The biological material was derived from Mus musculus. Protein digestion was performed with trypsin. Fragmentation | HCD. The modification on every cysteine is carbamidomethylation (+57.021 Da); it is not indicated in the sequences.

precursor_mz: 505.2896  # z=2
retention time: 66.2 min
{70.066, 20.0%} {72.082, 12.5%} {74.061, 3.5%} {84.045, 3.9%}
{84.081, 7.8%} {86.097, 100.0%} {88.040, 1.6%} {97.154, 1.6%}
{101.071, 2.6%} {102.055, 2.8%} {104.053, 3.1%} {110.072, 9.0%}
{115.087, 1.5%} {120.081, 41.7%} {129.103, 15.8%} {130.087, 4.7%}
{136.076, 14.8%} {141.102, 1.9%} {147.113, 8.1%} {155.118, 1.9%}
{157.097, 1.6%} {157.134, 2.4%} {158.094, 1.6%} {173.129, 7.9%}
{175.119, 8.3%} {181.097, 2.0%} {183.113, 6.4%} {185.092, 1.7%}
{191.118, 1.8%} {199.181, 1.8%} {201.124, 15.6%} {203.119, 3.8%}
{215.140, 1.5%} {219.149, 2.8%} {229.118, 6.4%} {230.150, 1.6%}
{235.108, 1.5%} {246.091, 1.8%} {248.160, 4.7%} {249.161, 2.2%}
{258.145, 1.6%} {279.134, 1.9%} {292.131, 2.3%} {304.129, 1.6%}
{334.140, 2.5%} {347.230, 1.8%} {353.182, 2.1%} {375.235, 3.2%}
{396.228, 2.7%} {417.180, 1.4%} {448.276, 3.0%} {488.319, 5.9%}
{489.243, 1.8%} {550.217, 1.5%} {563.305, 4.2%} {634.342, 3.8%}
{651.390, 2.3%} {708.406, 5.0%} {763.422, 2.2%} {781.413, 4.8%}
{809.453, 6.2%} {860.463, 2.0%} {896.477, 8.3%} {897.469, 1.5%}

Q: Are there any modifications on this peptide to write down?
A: Nope.

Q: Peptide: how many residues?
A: Length: 9 residues.

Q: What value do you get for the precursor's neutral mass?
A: A neutral mass of 1008.565 Da follows from (m/z − 1.00728) × 2.

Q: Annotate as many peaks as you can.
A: y(1) +R at 175.119 | y(3) +LS at 375.235 | y(4) +L at 488.319 | y(5) +Y at 651.390 | y(6) +G at 708.406 | y(7) +T at 809.453 | y(8) +S at 896.477 | b(2) +IS at 201.124 | y(1)-NH3 at 158.094 | y(7)-H2O^2 at 396.228 | b(2)-H2O at 183.113 | a(2) at 173.129 | Imm-T at 74.061 | Imm-L/I at 86.097 | Imm-Y at 136.076

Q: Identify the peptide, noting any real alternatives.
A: {"ISTGYLLSR": "confident, 99%"}

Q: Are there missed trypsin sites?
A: Zero missed sites.

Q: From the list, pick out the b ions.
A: b2.

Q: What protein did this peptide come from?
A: Protein mab-21-like 4 (Mab21l4, Q8CEZ4), residues 253 to 261.